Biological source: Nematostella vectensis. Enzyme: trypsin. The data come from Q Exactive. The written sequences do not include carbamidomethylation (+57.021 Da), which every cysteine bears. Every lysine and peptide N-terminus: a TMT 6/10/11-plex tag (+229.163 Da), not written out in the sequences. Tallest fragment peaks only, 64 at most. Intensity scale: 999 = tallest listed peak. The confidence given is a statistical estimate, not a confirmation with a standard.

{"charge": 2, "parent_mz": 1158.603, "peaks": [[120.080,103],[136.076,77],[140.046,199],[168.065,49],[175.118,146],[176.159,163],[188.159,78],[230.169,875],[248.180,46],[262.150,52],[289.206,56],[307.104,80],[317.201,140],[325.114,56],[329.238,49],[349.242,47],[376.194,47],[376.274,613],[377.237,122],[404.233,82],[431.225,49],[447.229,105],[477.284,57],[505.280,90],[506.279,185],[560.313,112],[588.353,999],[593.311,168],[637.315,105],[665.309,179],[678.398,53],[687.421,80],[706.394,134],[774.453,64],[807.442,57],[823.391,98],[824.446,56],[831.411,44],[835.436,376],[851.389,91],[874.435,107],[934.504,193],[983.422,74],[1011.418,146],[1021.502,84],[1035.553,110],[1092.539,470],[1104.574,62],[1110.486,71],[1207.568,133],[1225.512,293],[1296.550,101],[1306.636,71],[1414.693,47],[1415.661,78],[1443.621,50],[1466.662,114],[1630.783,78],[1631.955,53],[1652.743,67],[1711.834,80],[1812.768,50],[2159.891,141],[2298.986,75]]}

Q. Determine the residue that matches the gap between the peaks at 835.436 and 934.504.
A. Gap of 99.068 observed, consistent with residue mass 99.068 for valine (V).

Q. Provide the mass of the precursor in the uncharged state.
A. Result 2315.191 Da; calc: (m/z − 1.00728) × 2.

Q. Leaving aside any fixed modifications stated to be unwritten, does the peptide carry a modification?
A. No reportable modification.

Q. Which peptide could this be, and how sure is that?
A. FESLEVTSYEQSVPDK, probability 99%

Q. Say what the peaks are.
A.
mz,ion
120.080,imm F
136.076,imm Y
230.169,tag ion
349.242,a1
376.274,y1
377.237,b1
506.279,b2
588.353,y3
593.311,b3
678.398,a4
687.421,y4
706.394,b4
774.453,y5
807.442,a5
835.436,b5
934.504,b6
1035.553,b7
1104.574,b8-H2O
1414.693,b10
1711.834,b13-NH3

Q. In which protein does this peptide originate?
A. KIF-binding protein (NEMVEDRAFT_v1g220648, A7T0X6), residues 93 to 108.

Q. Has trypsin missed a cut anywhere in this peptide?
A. The peptide contains none.

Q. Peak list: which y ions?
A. y1, y3, y4 and y5.